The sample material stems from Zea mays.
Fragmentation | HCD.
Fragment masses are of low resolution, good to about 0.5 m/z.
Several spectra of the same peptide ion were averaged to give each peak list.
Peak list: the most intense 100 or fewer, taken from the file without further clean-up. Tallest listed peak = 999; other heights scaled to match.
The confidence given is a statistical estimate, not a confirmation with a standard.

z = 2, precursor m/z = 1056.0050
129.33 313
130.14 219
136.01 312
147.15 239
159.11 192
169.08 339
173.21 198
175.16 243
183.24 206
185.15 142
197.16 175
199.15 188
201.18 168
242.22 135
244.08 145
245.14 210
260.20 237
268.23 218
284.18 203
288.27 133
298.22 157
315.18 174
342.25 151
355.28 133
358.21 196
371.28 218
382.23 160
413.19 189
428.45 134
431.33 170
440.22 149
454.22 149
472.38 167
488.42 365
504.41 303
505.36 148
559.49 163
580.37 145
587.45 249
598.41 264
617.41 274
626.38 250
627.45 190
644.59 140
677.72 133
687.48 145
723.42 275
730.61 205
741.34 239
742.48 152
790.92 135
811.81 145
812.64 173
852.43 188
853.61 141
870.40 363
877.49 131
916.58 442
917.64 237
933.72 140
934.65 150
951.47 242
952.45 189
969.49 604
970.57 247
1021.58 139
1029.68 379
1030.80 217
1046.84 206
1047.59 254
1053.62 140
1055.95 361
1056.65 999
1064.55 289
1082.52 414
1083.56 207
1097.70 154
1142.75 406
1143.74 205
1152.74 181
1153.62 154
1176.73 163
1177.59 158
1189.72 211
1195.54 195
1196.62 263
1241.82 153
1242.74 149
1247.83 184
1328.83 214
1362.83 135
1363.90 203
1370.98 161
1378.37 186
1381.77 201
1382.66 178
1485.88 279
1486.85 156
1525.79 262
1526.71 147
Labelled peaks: y1 147.15 | y2 260.20 | y4 504.41 | y5 617.41 | y6 730.61 | y8 916.58 | y9 1029.68 | y10 1142.75 | y11 1241.82 | y12 1370.98 | y13 1485.88 | b2 245.14 | b5 626.38 | b6 741.34 | b7 870.40 | b8 969.49 | b9 1082.52 | b10 1195.54 | b12 1381.77 | y2-H2O 242.22 | b3-H2O 342.25 | p-H2O++ 1046.84 | y8 isotope 917.64 | b8 isotope 970.57 | y9 isotope 1030.80 | b9 isotope 1083.56 | y10 isotope 1143.74 | y11 isotope 1242.74 | b12 isotope 1382.66 | y13 isotope 1486.85
Best hit: EDDEHDEVILGEIIDEIK [confident]
PTMs: none
Elemental formula: C90H143N21O37
Cleavages seen: 12 of 17